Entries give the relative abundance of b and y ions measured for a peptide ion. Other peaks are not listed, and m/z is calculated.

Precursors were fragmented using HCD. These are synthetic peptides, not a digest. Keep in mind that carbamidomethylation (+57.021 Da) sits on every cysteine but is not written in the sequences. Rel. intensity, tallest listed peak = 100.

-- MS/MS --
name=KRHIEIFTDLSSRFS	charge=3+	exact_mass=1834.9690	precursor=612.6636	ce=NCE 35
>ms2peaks
106.050 12 <y(1)>
253.118 6 <y(2)>
268.177 12 <b(4)²⁺>
285.203 7 <b(2)>
332.698 49 <b(5)²⁺>
389.240 44 <b(6)²⁺>
409.219 3 <y(3)>
422.262 9 <b(3)>
462.774 18 <b(7)²⁺>
496.251 29 <y(4)>
513.298 7 <b(8)²⁺>
535.346 19 <b(4)>
570.812 25 <b(9)²⁺>
583.283 100 <y(5)>
627.354 5 <b(10)²⁺>
664.389 89 <b(5)>
696.367 88 <y(6)>
777.473 39 <b(6)>
792.436 6 <b(13)²⁺>
811.394 87 <y(7)>
912.442 90 <y(8)>
924.541 12 <b(7)>
1059.510 38 <y(9)>
1140.616 9 <b(9)>
1172.595 6 <y(10)>

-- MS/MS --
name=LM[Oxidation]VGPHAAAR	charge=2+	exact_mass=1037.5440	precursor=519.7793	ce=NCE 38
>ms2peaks
175.119 17 <y(1)>
246.156 5 <y(2)>
261.127 43 <b(2)>
263.148 18 <y(5)²⁺>
311.675 24 <y(6)²⁺>
317.193 13 <y(3)>
326.168 1 <b(6)²⁺>
340.185 43 <y(7)²⁺>
360.195 3 <b(3)>
388.230 32 <y(4)>
389.720 29 <y(8)²⁺>
417.217 2 <b(4)>
463.237 16 <y(9)²⁺>
514.269 1 <b(5)>
525.289 16 <y(5)>
622.342 56 <y(6)>
651.328 1 <b(6)>
679.363 100 <y(7)>
722.365 1 <b(7)>
778.432 82 <y(8)>
793.403 1 <b(8)>
925.467 2 <y(9)>

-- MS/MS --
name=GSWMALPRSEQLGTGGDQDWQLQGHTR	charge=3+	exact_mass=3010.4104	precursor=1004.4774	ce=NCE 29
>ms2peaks
175.119 22 <y(1)>
276.167 39 <y(2)>
331.140 56 <b(3)>
356.198 6 <y(6)²⁺>
413.226 26 <y(3)>
420.228 8 <y(7)²⁺>
462.181 14 <b(4)>
470.247 100 <y(4)>
513.267 27 <y(8)²⁺>
533.218 39 <b(5)>
570.781 8 <y(9)²⁺>
598.306 85 <y(5)>
622.298 5 <b(11)²⁺>
634.810 19 <y(10)²⁺>
646.302 19 <b(6)>
678.840 5 <b(12)²⁺>
692.324 6 <y(11)²⁺>
707.351 4 <b(13)²⁺>
711.390 81 <y(6)>
720.834 10 <y(12)²⁺>
749.345 15 <y(13)²⁺>
799.869 13 <y(14)²⁺>
828.380 21 <y(15)²⁺>
839.448 56 <y(7)>
884.922 14 <y(16)²⁺>
899.456 6 <b(8)>
986.488 8 <b(9)>
1025.528 54 <y(8)>
1115.530 17 <b(10)>
1140.554 32 <y(9)>
1183.565 74 <y(21)²⁺>
1207.563 7 <b(22)²⁺>
1240.107 25 <y(22)²⁺>
1243.589 22 <b(11)>
1268.613 23 <y(10)>
1275.626 46 <y(23)²⁺>
1341.146 16 <y(24)²⁺>
1356.673 29 <b(12)>
1383.640 6 <y(11)>
1413.694 14 <b(13)>
1440.661 9 <y(12)>
1497.683 23 <y(13)>
1514.742 16 <b(14)>
1571.763 7 <b(15)>
1655.752 13 <y(15)>
1743.812 8 <b(17)>
1986.897 5 <b(19)>

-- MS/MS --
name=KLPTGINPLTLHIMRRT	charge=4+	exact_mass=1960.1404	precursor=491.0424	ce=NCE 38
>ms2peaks
120.066 11 <y(1)>
242.186 8 <b(2)>
249.158 2 <b(5)²⁺>
276.167 3 <y(2)>
338.700 2 <y(5)²⁺>
339.239 1 <b(3)>
362.721 1 <b(7)²⁺>
407.229 7 <y(6)²⁺>
413.245 9 <y(10)³⁺>
463.771 21 <y(7)²⁺>
497.308 20 <b(5)>
514.295 61 <y(8)²⁺>
562.668 2 <b(15)³⁺>
570.837 27 <y(9)²⁺>
573.994 31 <y(15)³⁺>
610.392 12 <b(6)>
611.689 100 <y(16)³⁺>
619.364 81 <y(10)²⁺>
676.385 15 <y(11)²⁺>
676.392 15 <y(5)>
724.435 10 <b(7)>
761.438 6 <y(13)²⁺>
811.962 5 <y(14)²⁺>
813.451 1 <y(6)>

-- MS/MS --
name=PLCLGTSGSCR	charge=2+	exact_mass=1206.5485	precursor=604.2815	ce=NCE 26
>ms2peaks
175.119 5 <y(1)>
211.144 41 <b(2)>
371.175 65 <b(3)>
422.182 4 <y(3)>
479.203 12 <y(4)>
484.259 25 <b(4)>
499.213 21 <y(9)²⁺>
541.280 6 <b(5)>
555.755 9 <y(10)²⁺>
566.235 17 <y(5)>
642.328 4 <b(6)>
667.283 21 <y(6)>
724.304 100 <y(7)>
729.360 2 <b(7)>
837.388 60 <y(8)>
873.413 2 <b(9)>
997.419 100 <y(9)>
1110.503 14 <y(10)>

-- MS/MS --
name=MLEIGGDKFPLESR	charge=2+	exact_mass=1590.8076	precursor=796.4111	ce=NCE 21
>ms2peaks
175.119 41 <y(1)>
245.132 22 <b(2)>
262.151 51 <y(2)>
374.174 60 <b(3)>
487.258 24 <b(4)>
601.330 68 <y(5)>
609.828 91 <y(11)²⁺>
674.349 57 <y(12)²⁺>
716.328 40 <b(7)>
748.399 35 <y(6)>
876.494 44 <y(7)>
991.492 40 <b(9)>
991.521 40 <y(8)>
1105.564 100 <y(10)>
1218.648 23 <y(11)>
1330.671 49 <b(12)>
1417.703 26 <b(13)>

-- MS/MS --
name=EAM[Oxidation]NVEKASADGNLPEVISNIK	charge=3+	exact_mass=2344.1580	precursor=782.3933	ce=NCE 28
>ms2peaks
147.113 3 <y(1)>
348.122 2 <b(3)>
374.240 3 <y(3)>
450.263 54 <y(8)²⁺>
461.272 9 <y(4)>
506.806 4 <y(9)²⁺>
561.234 7 <b(5)>
574.356 10 <y(5)>
581.756 2 <b(11)²⁺>
610.267 3 <b(12)²⁺>
667.288 11 <b(13)²⁺>
673.424 11 <y(6)>
723.830 17 <b(14)²⁺>
802.467 8 <y(7)>
886.412 4 <b(17)²⁺>
889.408 4 <b(8)>
892.973 2 <y(17)²⁺>
899.520 100 <y(8)>
976.440 2 <b(9)>
986.470 3 <b(19)²⁺>
999.529 3 <y(19)²⁺>
1012.604 4 <y(9)>
1073.046 3 <y(20)²⁺>
1183.668 2 <y(11)>
1219.526 2 <b(12)>
1333.569 6 <b(13)>
1446.653 3 <b(14)>

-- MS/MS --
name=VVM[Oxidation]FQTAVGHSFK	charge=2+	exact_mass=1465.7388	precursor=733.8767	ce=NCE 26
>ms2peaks
147.113 15 <y(1)>
199.144 28 <b(2)>
294.181 7 <y(2)>
346.180 74 <b(3)>
381.213 21 <y(3)>
493.248 8 <b(4)>
518.272 9 <y(4)>
561.291 6 <y(10)²⁺>
575.294 40 <y(5)>
621.307 8 <b(5)>
634.808 100 <y(11)²⁺>
684.342 30 <y(12)²⁺>
722.354 4 <b(6)>
745.399 25 <y(7)>
793.391 7 <b(7)>
846.447 53 <y(8)>
892.460 5 <b(8)>
974.505 38 <y(9)>
1086.540 7 <b(10)>
1121.574 63 <y(10)>
1173.572 5 <b(11)>
1268.609 21 <y(11)>

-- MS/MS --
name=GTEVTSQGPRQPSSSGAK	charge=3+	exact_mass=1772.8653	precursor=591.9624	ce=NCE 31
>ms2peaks
147.113 4 <y(1)>
159.076 13 <b(2)>
288.119 13 <b(3)>
387.187 3 <b(4)>
507.770 6 <y(10)²⁺>
536.281 21 <y(11)²⁺>
600.310 8 <y(12)²⁺>
633.320 4 <y(7)>
643.826 34 <y(13)²⁺>
694.350 100 <y(14)²⁺>
743.884 59 <y(15)²⁺>
808.405 44 <y(16)²⁺>

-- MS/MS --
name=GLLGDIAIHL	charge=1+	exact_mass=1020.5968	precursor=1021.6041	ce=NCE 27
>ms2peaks
269.161 90 <y(2)>
284.197 2 <b(3)>
382.245 34 <y(3)>
453.282 37 <y(4)>
456.245 13 <b(5)>
566.366 29 <y(5)>
569.329 15 <b(6)>
640.366 84 <b(7)>
681.393 5 <y(6)>
738.414 12 <y(7)>
753.451 60 <b(8)>
851.499 11 <y(8)>
890.509 100 <b(9)>

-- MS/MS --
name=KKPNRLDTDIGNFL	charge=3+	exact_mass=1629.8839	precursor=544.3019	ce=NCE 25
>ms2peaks
129.102 3 <b(2)²⁺>
132.102 18 <y(1)>
257.197 2 <b(2)>
279.170 14 <y(2)>
393.213 1 <y(3)>
426.756 1 <b(7)²⁺>
450.235 1 <y(4)>
477.280 1 <b(8)²⁺>
534.793 8 <b(9)²⁺>
563.319 1 <y(5)>
591.336 18 <b(10)²⁺>
619.846 15 <b(11)²⁺>
676.868 100 <b(12)²⁺>
687.854 1 <y(12)²⁺>
750.402 50 <b(13)²⁺>
751.902 1 <y(13)²⁺>
852.505 1 <b(7)>

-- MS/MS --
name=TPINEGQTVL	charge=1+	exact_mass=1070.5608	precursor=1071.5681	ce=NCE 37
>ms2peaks
199.108 73 <b(2)>
231.170 4 <y(2)>
312.192 63 <b(3)>
426.235 100 <b(4)>
555.277 48 <b(5)>
612.299 27 <b(6)>
740.357 14 <b(7)>